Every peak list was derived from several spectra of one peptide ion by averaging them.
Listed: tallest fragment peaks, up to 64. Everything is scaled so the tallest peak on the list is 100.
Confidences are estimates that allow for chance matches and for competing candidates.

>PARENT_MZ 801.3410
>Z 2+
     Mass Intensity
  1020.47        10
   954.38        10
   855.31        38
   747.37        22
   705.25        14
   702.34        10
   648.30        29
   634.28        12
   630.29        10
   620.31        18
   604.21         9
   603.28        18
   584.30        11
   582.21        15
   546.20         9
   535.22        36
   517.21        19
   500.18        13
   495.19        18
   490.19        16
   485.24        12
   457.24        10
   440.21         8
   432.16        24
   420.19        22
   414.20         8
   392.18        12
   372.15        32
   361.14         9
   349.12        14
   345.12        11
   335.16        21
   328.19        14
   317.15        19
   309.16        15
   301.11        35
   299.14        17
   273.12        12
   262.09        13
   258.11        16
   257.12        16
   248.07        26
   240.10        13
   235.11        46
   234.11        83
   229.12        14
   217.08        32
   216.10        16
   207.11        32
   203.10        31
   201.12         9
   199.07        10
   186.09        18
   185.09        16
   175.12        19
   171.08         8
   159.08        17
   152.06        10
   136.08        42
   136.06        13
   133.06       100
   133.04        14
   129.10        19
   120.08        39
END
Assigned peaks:
- y1 +N, 133.06
- y2 +T, 234.11
- y3 +T, 335.16
- y4 +C(+57.02), 495.19
- y5 +S, 582.21
- y8 +SN(+0.98)A, 855.31
- y9 +V, 954.38
- b2 +YA, 235.11
- b4 +GQ, 420.19
- b5 +D, 535.22
- b6 +I, 648.30
- b7 +V, 747.37
- b10 +SN(+0.98)A, 1020.47
- y2-18, 216.10
- y2-17, 217.08
- y3-18, 317.15
- b5-18, 517.21
- b6-18, 630.29
- a2, 207.11
- a6, 620.31
- internal AS, 159.08
- internal TT-18, 185.09
- internal GQ, 186.09
- internal DI-28, 201.12
- internal TT, 203.10
- internal DI, 229.12
- internal SC(+57.02), 248.07
- internal AGQ, 257.12
- internal C(+57.02)T, 262.09
- internal GQD, 301.11
- internal DIV, 328.19
- internal SC(+57.02)T, 349.12
- internal SN(+0.98)AS, 361.14
- internal AGQD, 372.15
- internal GQDI, 414.20
- immonium C(cam), 133.04
- immonium Y, 136.08
Candidate sequences:
  YAGQDIVSN(+0.98)ASC(+57.02)TTN, 99%
Chemical formula: C64H100N18O28S
Calculated mass: 1600.6675 Da
Explained intensity: 71%
Source protein: Glyceraldehyde-3-phosphate dehydrogenase A (gapA, P0A9B2)
Residues: 139-153
Organism: Escherichia coli
Residues the ladder does not order: Y1-A2, G3-Q4, S8-A10

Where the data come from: Source species: Escherichia coli. Frag. method: HCD.